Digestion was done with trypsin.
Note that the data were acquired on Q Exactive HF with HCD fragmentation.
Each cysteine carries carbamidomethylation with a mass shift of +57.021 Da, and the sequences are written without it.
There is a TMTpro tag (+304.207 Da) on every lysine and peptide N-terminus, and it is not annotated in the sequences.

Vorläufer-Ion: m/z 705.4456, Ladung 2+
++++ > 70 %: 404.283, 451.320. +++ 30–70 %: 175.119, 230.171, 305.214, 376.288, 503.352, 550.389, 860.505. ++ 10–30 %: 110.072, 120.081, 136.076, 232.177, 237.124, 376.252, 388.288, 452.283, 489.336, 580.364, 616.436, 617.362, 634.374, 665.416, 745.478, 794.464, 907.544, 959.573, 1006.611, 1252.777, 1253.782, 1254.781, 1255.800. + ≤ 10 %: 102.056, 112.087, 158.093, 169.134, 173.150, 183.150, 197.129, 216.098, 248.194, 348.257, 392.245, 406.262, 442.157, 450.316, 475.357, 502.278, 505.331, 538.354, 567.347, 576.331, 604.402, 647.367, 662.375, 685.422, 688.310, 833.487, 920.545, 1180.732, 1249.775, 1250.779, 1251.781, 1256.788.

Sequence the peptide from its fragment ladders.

The precursor appears at m/z 705.4456 with charge 2+; its neutral mass is 1408.877 Da.

y ions read from the C-terminal end; the starting point is water plus a proton (19.018):
y1 451.320: +432.302 = K(+304.21)
y2 550.389: +99.069 = V
y3 665.416: +115.027 = D
y4 794.464: +129.048 = E
y5 907.544: +113.080 = L/I
y6 1006.611: +99.067 = V
MH+ - last y ion: 403.27 = V with the terminal +304.21

b ladder as read from the N-terminus, with a proton (1.007) as the base:
b1 404.283: +403.276 = V with the terminal +304.21
b2 503.352: +99.069 = V
b3 616.436: +113.084 = L/I
b4 745.478: +129.042 = E
b5 860.505: +115.027 = D
b6 959.573: +99.068 = V
MH+ - H2O - last b ion: 432.30 = K(+304.21)

The match is VVLEDVK (calculated mass 1408.879 Da). The ladders do not distinguish L from I.

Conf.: very strong
Labelled peaks: 451.320 [y1] | 550.389 [y2] | 665.416 [y3] | 794.464 [y4] | 907.544 [y5] | 1006.611 [y6] | 404.283 [b1] | 503.352 [b2] | 616.436 [b3] | 745.478 [b4] | 860.505 [b5] | 959.573 [b6] | 376.288 [a1] | 475.357 [a2] | 102.056 [imm(E)] | 305.214 [cleaved tag]